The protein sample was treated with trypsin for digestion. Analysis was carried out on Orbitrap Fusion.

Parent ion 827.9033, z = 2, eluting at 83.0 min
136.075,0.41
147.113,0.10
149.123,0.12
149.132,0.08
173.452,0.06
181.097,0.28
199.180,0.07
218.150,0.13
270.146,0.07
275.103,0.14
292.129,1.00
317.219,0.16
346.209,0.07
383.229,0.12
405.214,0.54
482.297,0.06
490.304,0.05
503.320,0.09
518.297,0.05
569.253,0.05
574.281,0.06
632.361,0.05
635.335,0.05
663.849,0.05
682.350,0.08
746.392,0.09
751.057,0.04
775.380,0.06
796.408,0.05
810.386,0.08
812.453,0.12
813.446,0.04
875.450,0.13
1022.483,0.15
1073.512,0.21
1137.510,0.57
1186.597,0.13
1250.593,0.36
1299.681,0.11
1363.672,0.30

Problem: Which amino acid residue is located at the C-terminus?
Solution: The residue is lysine (K).

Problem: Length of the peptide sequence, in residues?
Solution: The peptide is 14 residues long.

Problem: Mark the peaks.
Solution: 147.113: y1 +K, 218.150: y2 +A, 317.219: y3 +V, 503.320: y5 +SV, 632.361: y6 +E, 875.450: y8 +EN, 1022.483: y9 +M[+15.9949], 1137.510: y10 +D, 569.253: y10++, 1250.593: y11 +I, 1363.672: y12 +L, 682.350: y12++, 292.129: b2 +YQ, 405.214: b3 +L, 518.297: b4 +I, 1073.512: y10-CH4SO, 1186.597: y11-CH4SO, 1299.681: y12-CH4SO, 275.103: b2-NH3, 490.304: a4, 136.075: immonium Y

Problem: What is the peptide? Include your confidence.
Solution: YQLIDM[+15.9949]ENESVVAK
Confidence: very high

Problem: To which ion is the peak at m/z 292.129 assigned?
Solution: m/z 292.129, ion b2, the first 2 residues (YQ), charge 1+.